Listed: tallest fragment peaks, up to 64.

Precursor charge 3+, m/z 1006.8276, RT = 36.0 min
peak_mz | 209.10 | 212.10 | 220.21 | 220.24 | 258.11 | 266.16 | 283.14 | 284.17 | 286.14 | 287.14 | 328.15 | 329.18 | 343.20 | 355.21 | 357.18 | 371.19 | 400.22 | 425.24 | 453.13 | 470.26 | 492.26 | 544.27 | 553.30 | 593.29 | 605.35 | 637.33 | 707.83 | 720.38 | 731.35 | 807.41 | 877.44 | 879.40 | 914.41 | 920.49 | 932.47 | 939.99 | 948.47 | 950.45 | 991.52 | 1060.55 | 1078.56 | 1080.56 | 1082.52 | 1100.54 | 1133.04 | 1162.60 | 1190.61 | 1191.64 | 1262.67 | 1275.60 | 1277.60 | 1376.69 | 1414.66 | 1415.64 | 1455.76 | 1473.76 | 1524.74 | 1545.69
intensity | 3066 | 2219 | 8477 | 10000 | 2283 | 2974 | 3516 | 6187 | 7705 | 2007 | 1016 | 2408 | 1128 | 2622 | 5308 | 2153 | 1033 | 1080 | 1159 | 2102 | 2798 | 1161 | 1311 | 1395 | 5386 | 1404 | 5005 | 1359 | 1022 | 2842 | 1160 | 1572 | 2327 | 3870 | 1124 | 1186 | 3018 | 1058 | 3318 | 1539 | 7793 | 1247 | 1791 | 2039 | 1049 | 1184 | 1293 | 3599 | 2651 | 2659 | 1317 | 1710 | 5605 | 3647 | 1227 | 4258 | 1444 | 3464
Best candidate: none found

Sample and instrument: The proteins had been digested by trypsin. The measurements used Q Exactive HF as the mass spectrometer and HCD for fragmentation.